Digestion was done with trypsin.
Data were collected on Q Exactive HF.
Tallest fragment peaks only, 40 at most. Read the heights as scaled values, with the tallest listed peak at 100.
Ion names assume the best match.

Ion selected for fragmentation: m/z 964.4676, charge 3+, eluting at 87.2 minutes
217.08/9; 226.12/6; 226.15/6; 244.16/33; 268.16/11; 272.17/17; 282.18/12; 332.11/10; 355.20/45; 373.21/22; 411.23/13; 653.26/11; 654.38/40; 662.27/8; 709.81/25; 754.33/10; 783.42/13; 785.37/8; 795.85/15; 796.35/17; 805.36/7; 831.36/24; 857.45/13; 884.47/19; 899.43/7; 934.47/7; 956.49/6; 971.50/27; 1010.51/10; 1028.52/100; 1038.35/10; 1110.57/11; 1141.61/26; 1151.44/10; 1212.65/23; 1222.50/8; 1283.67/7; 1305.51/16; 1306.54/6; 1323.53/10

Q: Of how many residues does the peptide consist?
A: 30 residues long.

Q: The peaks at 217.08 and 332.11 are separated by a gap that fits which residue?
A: gap=115.03; residue=aspartate (D); residue mass=115.03

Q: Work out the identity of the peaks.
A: 244.16 is y2 +PK; 373.21 is y3 +E; 654.38 is y6 +PAI; 783.42 is y7 +E; 884.47 is y8 +T; 971.50 is y9 +S; 1028.52 is y10 +G; 1141.61 is y11 +L; 1212.65 is y12 +A; 1283.67 is y13 +A; 217.08 is b2 +SE; 332.11 is b3 +D; 1151.44 is b12; 1323.53 is b14 +AT; 226.15 is y2-18; 355.20 is y3-18; 1010.51 is y10-18; 282.18 is internal PAI; 411.23 is internal EPAI

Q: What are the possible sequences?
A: SEDSTGGDSMALATLATAALGSTEPAIEPK (0.99)

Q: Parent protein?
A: Fibronectin type-III domain-containing protein (A0A7M7Q8H9), residues 1357 to 1386; it is shared, with other genes numbering 1.

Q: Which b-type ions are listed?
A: b2, b3, b12 and b14.